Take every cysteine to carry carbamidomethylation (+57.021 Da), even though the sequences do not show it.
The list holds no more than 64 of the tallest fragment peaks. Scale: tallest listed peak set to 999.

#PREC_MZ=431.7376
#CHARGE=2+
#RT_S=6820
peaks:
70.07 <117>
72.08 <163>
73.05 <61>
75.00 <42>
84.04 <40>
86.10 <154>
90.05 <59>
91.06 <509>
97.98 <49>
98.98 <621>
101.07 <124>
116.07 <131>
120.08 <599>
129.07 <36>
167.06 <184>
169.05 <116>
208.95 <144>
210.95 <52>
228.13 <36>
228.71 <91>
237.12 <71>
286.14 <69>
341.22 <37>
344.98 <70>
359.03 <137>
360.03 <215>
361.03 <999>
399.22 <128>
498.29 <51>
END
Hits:
#1 N[+0.9840]AVLVQFA, likely
Interpreted peaks: {"imm(V)": 72.08, "imm(Q-NH3)": 84.04, "imm(L/I)": 86.10, "y1": 90.05, "imm(Q)": 101.07, "imm(F)": 120.08, "y2": 237.12, "b3": 286.14, "int LVQ": 341.22, "b4": 399.22, "b5": 498.29}

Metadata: Sample organism: Caenorhabditis elegans. Recorded for this sample: material: whole animals, neuronal proteins labelled by TurboID; genotype: pkc-1(nj3) loss of function; pan-neuronal TurboID; time: young adult; extract: streptavidin-enriched proteins, total peptides. The protein sample was treated with trypsin for digestion. Mass spectrometer: Q Exactive HF. Fragmentation method: HCD.